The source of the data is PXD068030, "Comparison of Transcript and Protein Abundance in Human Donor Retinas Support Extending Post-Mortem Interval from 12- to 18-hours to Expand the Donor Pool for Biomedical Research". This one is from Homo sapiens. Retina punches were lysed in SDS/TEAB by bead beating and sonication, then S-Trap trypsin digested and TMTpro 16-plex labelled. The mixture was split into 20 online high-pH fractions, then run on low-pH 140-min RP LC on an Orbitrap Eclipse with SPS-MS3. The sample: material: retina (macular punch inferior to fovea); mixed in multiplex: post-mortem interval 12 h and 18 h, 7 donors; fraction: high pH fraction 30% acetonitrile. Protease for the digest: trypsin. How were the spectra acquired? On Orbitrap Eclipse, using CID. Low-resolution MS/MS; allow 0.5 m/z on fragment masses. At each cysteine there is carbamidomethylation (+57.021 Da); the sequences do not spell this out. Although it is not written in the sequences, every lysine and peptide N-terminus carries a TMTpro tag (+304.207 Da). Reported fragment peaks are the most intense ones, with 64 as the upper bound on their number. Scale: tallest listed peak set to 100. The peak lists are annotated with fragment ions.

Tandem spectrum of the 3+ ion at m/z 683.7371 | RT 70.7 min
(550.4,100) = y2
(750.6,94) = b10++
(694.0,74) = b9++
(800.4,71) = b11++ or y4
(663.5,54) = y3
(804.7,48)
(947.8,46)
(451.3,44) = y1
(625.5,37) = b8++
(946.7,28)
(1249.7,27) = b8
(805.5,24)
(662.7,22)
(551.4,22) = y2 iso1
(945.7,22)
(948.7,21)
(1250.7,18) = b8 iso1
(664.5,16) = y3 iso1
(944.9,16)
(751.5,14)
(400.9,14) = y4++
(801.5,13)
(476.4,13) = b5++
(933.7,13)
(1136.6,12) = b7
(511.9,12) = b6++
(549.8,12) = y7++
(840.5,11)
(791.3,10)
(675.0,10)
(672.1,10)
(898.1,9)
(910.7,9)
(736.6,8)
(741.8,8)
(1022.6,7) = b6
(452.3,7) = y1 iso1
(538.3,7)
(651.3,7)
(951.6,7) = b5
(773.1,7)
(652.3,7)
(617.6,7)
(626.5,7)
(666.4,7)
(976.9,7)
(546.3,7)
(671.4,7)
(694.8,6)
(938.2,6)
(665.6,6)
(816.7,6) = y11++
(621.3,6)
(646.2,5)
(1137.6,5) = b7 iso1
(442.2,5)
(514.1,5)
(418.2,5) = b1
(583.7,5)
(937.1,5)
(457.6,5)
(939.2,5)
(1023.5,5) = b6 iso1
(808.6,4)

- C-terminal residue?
  K (lysine).

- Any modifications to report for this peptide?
  No.

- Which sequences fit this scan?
  IEEQFANLHIVK
Certainty: 99%
Close rivals: none found